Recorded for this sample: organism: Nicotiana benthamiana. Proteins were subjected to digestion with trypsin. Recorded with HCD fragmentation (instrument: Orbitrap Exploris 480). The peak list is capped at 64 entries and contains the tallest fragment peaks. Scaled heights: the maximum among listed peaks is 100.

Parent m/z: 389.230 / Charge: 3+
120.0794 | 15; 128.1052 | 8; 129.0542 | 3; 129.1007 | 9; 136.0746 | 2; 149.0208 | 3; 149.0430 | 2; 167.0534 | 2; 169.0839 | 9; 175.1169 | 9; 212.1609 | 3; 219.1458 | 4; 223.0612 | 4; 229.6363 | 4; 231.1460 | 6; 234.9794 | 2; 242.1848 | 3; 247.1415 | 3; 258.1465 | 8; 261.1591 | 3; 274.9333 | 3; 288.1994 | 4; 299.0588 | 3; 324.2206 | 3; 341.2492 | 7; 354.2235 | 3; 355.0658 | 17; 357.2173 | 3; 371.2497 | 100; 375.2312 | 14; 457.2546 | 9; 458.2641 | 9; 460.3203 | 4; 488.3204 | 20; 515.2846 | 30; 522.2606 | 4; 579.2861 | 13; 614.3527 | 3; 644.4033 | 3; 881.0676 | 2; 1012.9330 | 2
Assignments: 175.1169 = y1 | 288.1994 = y2 | 375.2312 = y3 | 522.2606 = y4 | 579.2861 = y5 | 242.1848 = b2 | 341.2492 = b3 | 488.3204 = b4 | 644.4033 = b6 | 357.2173 = y3-H2O | 458.2641 = y4-CH4SO | 515.2846 = y5-CH4SO | 614.3527 = y6-CH4SO | 324.2206 = b3-NH3 | 460.3203 = a4 | 120.0794 = Imm-F
Top candidate: KLVFVGM(ox)SLR (99%)
Modifications: oxidation on M7 | Elemental formula: C53H92N14O13S | Intensity explained: 40% | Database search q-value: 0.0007 | Neutral mass: 1164.668 Da | Order not shown by the fragments: K1-L2